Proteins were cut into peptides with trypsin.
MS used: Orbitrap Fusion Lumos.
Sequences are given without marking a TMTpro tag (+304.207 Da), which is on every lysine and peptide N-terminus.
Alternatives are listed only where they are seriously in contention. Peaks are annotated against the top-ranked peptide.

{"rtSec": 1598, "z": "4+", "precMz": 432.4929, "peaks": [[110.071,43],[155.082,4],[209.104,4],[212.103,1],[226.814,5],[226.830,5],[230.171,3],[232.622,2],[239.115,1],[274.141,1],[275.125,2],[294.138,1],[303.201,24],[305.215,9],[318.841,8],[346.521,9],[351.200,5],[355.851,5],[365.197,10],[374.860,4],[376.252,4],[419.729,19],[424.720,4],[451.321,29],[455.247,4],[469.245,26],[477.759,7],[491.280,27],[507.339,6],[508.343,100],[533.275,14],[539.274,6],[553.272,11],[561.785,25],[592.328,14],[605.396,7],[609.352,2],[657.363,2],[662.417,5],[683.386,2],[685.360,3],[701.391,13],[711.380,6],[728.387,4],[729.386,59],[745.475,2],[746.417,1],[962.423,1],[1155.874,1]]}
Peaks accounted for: 451.321 = y1 +K | 508.343 = y2 +G | 605.396 = y3 +P | 303.201 = y3++ | 662.417 = y4 +G | 376.252 = b1 +A | 491.280 = b2 +D | 592.328 = b3 +T | 729.386 = b4 +H | 365.197 = b4++ | 469.245 = b6++ +HA | 533.275 = b7++ +Q | 355.851 = b7+++ | 561.785 = b8++ +G | 374.860 = b8+++ | 711.380 = b4-H2O | 424.720 = b5-H2O++ | 553.272 = b8-NH3++ | 701.391 = a4 | 155.082 = internal GP | 209.104 = internal HA | 212.103 = internal GPG | 239.115 = internal TH | 275.125 = internal HH | 110.071 = H immonium | 305.215 = intact tag
Plausible peptides:
1. ADTHHAQGPGK: 99%
Modifications: only the fixed ones | Molecular formula: C62[13C]14H121N19[15N]4O22 | Calculated monoisotopic mass: 1725.9408 Da | Error: +1.0 ppm | Share of listed intensity explained: 82% | Backbone bonds with an ion: 9 of 10 | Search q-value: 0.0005 | Neutral mass: 1725.942 Da | Residues the ladder does not order: H5-A6